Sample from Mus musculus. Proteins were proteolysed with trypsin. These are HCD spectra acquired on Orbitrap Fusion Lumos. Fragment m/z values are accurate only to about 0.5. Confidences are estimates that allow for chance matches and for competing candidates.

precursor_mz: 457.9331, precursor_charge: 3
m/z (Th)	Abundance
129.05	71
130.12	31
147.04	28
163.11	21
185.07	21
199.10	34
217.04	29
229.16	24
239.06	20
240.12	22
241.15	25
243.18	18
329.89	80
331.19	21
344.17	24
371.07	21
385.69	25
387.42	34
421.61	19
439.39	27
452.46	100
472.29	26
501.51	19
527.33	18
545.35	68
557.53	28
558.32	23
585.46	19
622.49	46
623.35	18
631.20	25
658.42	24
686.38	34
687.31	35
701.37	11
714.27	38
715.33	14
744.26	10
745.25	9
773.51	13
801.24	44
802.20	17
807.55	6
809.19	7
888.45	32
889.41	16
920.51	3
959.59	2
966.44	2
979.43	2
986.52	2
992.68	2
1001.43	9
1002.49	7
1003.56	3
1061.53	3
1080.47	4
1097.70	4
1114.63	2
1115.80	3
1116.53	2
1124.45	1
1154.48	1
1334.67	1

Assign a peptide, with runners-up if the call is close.
1. KELIDDIERLK (prob. 0.99)

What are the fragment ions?
147.04 is y1, 545.35 is y4, 658.42 is y5, 329.89 is y5^2, 773.51 is y6, 387.42 is y6^2, 888.45 is y7, 1001.43 is y8, 501.51 is y8^2, 1114.63 is y9, 622.49 is y10^2, 371.07 is b3, 714.27 is b6, 129.05 is y1-H2O, 527.33 is y4-H2O, 1097.70 is y9-NH3, 240.12 is b2-H2O, 241.15 is b2-NH3, 715.33 is b6 13C, 889.41 is y7 13C, 1002.49 is y8 13C